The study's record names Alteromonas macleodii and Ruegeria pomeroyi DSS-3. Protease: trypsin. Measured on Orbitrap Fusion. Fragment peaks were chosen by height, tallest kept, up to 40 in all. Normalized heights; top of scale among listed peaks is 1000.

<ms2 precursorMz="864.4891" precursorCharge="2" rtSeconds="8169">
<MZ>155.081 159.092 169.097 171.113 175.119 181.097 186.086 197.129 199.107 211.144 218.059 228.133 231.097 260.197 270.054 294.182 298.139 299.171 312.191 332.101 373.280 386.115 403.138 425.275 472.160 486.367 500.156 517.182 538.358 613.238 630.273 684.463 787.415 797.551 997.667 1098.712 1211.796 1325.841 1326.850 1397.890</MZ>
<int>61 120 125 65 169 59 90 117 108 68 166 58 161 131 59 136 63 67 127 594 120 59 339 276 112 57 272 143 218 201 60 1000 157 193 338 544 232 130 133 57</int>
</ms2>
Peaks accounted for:
171.113  internal-PT-CO
181.097  internal-PT-H2O
186.086  internal-NA
199.107  internal-PT
211.144  internal-IP
218.059  b2
228.133  internal-NL
260.197  y2
294.182  internal-IPT-H2O
299.171  internal-ANL
312.191  internal-IPT
332.101  b3
373.280  y3
386.115  b4-NH3
403.138  b4
425.275  internal-LIPT
486.367  y4
500.156  b5-NH3
517.182  b5
538.358  internal-PTLLL
613.238  b6-NH3
630.273  b6
684.463  y6
797.551  y7
997.667  y9
1098.712  y10
1211.796  y11
1325.841  y12
1326.850  y12+i
Suggested sequence: C[Carbamidomethyl]GNANLTSLIPTLLLK (99%)
Modified residues: carbamidomethylation on C1 | Chemical formula: C76H134N20O23S | Theoretical neutral mass: 1726.9651 Da | Precursor mass error: -0.9 ppm | Intensity explained: 83% | Bonds covered: 11 of 15 | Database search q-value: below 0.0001 | Source protein: Citramalate synthase (SPO2130, Q5LRJ7) | Organism: Ruegeria pomeroyi | Order not fixed by the main ion series: C1-G2, S8-L9, P11-T12, L15-K16